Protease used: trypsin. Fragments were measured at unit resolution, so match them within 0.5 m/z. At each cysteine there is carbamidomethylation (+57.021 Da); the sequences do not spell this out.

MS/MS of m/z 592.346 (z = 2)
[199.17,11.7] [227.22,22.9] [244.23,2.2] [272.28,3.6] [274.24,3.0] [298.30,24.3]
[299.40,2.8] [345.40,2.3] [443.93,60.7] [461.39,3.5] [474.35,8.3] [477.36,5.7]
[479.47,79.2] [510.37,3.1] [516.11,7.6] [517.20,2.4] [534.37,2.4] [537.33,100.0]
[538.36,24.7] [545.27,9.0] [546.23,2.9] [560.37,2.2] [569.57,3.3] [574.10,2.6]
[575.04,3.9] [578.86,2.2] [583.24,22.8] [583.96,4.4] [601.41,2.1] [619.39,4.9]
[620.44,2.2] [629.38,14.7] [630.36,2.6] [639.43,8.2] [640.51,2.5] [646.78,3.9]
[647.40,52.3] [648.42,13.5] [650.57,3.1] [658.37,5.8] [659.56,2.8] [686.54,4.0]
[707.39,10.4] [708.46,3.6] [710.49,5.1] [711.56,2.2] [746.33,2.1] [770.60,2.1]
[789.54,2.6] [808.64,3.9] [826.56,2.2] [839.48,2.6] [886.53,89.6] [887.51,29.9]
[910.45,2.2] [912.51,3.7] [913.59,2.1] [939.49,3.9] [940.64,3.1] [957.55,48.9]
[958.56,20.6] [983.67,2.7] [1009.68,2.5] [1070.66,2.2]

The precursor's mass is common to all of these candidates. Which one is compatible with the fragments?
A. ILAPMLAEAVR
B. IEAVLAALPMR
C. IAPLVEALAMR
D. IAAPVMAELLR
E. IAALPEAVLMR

ILAPMLAEAVR (A). Counting the matched b and y ions gives 18 for A, 4 for B, 4 for C, 4 for D and 2 for E.

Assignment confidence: 0.99
Labelled peaks: y2 274.24, y3 345.40, y4 474.35, y5 545.27, y6 658.37, y7 789.54, y8 886.53, y8 2+ 443.93, y9 957.55, y9 2+ 479.47, y10 1070.66, b2 227.22, b3 298.30, b6 639.43, b7 710.49, b8 839.48, b9 910.45, b10 1009.68, y9-H2O 939.49, a2 199.17, parent-H2O 2+ 583.24, y5 iso1 546.23, y6 iso1 659.56, b7 iso1 711.56, y8 iso1 887.51, y9 iso1 958.56